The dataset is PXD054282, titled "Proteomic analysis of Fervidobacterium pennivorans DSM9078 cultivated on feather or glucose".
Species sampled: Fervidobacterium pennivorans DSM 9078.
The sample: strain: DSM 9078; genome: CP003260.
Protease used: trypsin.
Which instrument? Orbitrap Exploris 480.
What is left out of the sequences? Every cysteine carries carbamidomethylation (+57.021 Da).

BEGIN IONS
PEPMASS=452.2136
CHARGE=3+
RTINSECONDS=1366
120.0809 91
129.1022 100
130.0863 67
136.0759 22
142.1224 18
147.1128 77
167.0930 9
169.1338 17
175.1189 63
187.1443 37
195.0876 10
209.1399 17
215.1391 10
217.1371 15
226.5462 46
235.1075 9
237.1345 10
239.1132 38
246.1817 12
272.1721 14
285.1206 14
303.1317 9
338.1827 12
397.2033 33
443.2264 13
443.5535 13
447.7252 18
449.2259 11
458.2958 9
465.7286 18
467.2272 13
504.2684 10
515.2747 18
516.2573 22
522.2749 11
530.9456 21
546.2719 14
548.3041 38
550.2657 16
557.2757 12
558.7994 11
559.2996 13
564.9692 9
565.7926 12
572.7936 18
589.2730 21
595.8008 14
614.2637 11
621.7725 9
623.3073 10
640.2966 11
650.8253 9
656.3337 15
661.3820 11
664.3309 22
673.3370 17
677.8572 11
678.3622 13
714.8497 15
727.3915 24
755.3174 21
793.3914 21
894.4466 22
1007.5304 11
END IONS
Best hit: LMRNPEM(+15.99)YER
Confidence in the match: 90%
Mods: oxidation on M7
Formula: C56H91N17O18S2
Theoretical neutral mass: 1353.6169 Da
Error: +1.5 ppm
Share of listed intensity explained: 12%
Species: Fervidobacterium pennivorans
Order not shown by the fragments: L1-N4, P5-E6, Y8-E9
Assignments:
136.0759  immonium Y
175.1189  y1
217.1371  a2
467.2272  y3
515.2747  b4
550.2657  y4-CH4SO
614.2637  y4